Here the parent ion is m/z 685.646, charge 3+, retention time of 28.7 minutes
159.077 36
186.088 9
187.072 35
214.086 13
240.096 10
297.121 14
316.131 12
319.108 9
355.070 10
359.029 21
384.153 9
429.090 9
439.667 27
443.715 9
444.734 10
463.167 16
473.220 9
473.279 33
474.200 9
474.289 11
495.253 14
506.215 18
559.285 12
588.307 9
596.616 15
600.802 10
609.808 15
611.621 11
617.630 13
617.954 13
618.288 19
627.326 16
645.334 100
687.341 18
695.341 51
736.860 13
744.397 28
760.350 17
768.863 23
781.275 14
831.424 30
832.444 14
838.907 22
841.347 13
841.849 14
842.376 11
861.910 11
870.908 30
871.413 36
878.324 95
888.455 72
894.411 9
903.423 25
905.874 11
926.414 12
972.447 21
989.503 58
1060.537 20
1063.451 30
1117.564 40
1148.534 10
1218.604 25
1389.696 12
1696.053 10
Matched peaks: [(473.279, "y4"), (588.307, "y5"), (645.334, "y6"), (744.397, "y7"), (831.424, "y8"), (888.455, "y9"), (444.734, "y9++"), (989.503, "y10"), (495.253, "y10++"), (1060.537, "y11"), (1117.564, "y12"), (559.285, "y12++"), (1218.604, "y13"), (609.808, "y13++"), (1389.696, "y15"), (695.341, "y15++"), (768.863, "y16++"), (842.376, "y17++"), (870.908, "y18++"), (187.072, "b2"), (627.326, "y6-H2O"), (871.413, "y9-NH3"), (600.802, "y13-H2O++"), (736.860, "y16-CH4SO++"), (760.350, "y16-NH3++"), (838.907, "y18-CH4SO++"), (861.910, "y18-H2O++"), (926.414, "y19-NH3++"), (297.121, "b3-H2O"), (159.077, "a2"), (186.088, "int. QG"), (319.108, "int. M(ox)GN")]
First choice: GEQGFM(ox)GNTGATGSVGDRGP(ox)K
Estimated confidence: 70%
Measured neutral mass: 2053.916 Da

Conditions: The sample derives from Sus scrofa domesticus. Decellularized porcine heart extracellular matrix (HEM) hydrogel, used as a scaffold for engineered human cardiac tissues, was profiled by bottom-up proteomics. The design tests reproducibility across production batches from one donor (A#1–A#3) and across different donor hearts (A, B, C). The sample: material: decellularized heart extracellular matrix hydrogel. Proteins were digested with trypsin. Fragment spectra were generated by HCD and measured on Q Exactive HF.